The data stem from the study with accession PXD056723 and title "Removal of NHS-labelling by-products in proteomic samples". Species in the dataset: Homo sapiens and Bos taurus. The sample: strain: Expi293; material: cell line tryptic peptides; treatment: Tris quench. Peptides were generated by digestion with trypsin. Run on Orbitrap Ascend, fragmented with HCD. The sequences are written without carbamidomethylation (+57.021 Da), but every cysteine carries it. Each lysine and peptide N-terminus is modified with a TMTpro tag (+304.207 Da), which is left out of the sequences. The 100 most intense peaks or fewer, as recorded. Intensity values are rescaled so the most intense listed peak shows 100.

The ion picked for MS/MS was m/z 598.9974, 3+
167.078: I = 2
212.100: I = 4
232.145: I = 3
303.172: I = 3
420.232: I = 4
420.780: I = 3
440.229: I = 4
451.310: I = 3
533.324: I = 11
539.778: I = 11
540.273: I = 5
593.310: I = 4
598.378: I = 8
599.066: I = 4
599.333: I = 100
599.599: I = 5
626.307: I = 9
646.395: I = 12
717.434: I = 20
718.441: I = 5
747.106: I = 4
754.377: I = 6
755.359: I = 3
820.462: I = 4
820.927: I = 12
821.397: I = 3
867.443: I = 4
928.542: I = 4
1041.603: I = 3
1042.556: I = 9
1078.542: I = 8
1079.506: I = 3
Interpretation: DILAPNLQWHAGR
Probability correct: 99%
Formula: C75[13C]7H128N22[15N]2O21
Calculated mass: 1793.9861 Da
Precursor error: -8.8 ppm
Intensity explained: 41%
Backbone bonds with an ion: 10 of 12
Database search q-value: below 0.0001
Protein: Dynein axonemal assembly factor 5 (DNAAF5, Q86Y56)
Location: 656-668
Protein's organism: Homo sapiens
Neutral mass: 1793.970 Da
Peak identities: 212.10 int PN, 232.15 y2, 303.17 y3, 420.23 b1, 440.23 y4, 533.32 b2, 539.78 y9(2+), 593.31 p-17(3+), 626.31 y5, 646.40 b3, 717.43 b4, 718.44 b4 M+1, 754.38 y6, 867.44 y7, 928.54 b6, 1041.60 b7, 1078.54 y9